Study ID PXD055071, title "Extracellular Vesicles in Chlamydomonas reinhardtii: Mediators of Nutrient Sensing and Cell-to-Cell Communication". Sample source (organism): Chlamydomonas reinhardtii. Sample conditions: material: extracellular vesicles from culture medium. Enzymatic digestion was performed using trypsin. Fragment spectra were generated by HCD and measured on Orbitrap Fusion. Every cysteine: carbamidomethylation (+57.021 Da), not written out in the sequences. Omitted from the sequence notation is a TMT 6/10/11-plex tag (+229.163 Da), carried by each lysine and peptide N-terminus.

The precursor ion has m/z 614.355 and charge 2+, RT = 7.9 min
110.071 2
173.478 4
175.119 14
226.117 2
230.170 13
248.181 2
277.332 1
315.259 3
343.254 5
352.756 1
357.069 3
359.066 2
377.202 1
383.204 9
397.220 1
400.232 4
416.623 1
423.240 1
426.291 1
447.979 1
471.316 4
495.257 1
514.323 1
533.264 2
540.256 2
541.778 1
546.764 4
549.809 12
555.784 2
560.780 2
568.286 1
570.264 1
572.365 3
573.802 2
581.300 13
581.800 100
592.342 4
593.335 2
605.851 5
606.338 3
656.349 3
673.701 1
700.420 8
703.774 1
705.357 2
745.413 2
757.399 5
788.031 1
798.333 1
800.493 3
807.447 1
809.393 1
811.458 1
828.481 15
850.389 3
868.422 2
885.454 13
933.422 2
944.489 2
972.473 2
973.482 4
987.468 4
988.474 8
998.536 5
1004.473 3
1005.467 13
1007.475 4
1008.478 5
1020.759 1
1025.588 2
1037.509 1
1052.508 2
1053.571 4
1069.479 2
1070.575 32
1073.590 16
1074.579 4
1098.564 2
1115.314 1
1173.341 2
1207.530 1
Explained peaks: {"y1": 175.119, "whole tag": 230.170, "a1": 315.259, "b1": 343.254, "y3-NH3": 383.204, "y3": 400.232, "b2": 471.316, "b3": 572.365, "precursor-NH3 2+": 605.851, "y5": 656.349, "b4": 700.420, "y6": 757.399, "b5-NH3": 811.458, "b5": 828.481, "y7-NH3": 868.422, "y7": 885.454}
Potential peptides: {"LQTQQPQR": "99%"}
Calculated monoisotopic mass: 1226.6934 Da
Explained intensity: 25%
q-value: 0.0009
From protein: MYND-type domain-containing protein (CHLRE_16g694202v5, A0A2K3CSB4)
Position in protein: 41-48
Organism: Chlamydomonas reinhardtii
Measured neutral mass: 1226.695 Da
Order not shown by the fragments: P6-Q7